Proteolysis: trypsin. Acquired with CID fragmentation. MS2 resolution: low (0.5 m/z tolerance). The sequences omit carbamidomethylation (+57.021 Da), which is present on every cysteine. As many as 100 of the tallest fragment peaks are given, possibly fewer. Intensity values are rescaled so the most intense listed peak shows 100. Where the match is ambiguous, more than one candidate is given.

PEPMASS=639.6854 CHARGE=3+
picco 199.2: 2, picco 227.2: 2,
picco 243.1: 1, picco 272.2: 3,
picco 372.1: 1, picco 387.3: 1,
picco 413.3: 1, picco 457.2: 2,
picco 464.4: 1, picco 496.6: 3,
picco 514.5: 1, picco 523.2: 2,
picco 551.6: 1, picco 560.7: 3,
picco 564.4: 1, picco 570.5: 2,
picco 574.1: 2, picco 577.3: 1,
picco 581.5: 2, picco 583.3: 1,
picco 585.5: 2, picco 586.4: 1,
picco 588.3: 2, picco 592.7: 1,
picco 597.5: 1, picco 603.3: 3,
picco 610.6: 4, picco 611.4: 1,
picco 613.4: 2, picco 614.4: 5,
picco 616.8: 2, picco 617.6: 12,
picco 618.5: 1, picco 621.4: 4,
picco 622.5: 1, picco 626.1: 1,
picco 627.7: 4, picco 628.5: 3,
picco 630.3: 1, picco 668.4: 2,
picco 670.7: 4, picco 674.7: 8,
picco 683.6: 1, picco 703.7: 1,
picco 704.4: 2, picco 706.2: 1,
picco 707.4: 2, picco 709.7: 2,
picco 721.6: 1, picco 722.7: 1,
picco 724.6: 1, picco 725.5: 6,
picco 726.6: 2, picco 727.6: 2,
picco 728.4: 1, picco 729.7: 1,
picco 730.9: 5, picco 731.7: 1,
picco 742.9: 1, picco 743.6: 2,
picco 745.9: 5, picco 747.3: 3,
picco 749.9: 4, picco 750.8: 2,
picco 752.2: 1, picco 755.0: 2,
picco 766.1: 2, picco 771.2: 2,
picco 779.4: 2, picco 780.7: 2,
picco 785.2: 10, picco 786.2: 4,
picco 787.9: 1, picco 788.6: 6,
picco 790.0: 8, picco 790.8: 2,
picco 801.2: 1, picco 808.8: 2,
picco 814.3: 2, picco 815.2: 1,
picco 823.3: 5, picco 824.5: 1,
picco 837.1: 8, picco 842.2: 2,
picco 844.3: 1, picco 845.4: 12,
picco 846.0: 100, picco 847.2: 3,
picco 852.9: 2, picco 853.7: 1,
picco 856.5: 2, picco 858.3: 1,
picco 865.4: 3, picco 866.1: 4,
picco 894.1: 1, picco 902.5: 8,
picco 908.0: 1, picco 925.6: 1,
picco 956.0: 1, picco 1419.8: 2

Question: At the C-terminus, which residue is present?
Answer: Arginine [R].

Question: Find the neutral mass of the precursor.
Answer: 1916.034 Da = 3 × (m/z − 1.00728).

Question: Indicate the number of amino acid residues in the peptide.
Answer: 16 amino acid residues.

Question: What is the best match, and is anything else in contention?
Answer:
1) LIDDINLQK(+8)LENLDSR(+10) - 99%

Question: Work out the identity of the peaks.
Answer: 846.0 [y14++] | 617.6 [y10++] | 837.1 [y14-H2O++] | 674.7 [y11++] | 902.5 [y15++] | 788.6 [y13++] | 823.3 [b14++] | 614.4 [y5] | 730.9 [y12++] | 560.7 [y9++] | 272.2 [y2] | 199.2 [a2] | 766.1 [b13++]

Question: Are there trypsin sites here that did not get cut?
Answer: Missed cleavages: none.

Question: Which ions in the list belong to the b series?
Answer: b13 and b14.